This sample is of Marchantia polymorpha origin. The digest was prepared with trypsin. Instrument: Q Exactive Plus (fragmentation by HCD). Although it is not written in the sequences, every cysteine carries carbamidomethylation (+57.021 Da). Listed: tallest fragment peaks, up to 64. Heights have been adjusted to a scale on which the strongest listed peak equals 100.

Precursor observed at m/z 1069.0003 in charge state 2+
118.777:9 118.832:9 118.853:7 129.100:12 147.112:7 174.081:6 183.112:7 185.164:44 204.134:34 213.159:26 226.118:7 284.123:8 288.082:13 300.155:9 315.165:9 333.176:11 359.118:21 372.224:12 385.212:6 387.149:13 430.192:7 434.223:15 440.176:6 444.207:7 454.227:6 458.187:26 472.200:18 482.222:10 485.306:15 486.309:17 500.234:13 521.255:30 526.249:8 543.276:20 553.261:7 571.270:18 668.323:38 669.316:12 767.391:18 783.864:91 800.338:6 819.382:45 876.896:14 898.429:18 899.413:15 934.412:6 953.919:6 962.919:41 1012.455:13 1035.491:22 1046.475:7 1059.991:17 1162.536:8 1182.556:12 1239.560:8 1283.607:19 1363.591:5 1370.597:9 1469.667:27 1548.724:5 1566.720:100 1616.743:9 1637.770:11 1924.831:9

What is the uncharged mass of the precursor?
Multiplying (m/z − 1.00728) by 2 gives a neutral mass of 2135.986 Da.

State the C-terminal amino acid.
Lysine (K)

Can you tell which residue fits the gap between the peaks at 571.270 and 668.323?
The residue mass of proline (P) is 97.053, which matches the gap of 97.053.

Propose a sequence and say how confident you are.
IVGDDAPGETFHMVFSTEGK
Probability: 99%

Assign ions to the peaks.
{"y14": 1566.720, "y14++": 783.864, "y15++": 819.382, "a2": 185.164, "y18++": 962.919, "b7": 668.323, "y2": 204.134, "y5": 521.255, "b14": 1469.667, "b2": 213.159, "y9": 1035.491, "internal GDDA": 359.118, "a6": 543.276, "y11": 1283.607, "y8": 898.429, "b6": 571.270, "y7": 767.391, "prec-H2O++": 1059.991, "y4": 434.223, "y16++": 876.896, "y19++": 1012.455, "internal GDD": 288.082, "internal VGDD": 387.149, "b5": 500.234, "y10": 1182.556, "y1-H2O": 129.100, "y15": 1637.770, "y3": 333.176, "b5-H2O": 482.222, "b13": 1370.597, "b15": 1616.743, "y18": 1924.831, "y3-H2O": 315.165, "b12": 1239.560, "internal DAP": 284.123, "y1": 147.112, "b6-H2O": 553.261, "internal APG": 226.118, "y17++": 934.412, "y18-H2O++": 953.919}

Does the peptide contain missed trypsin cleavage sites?
None.

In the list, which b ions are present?
b2, b5, b6, b7, b12, b13, b14 and b15.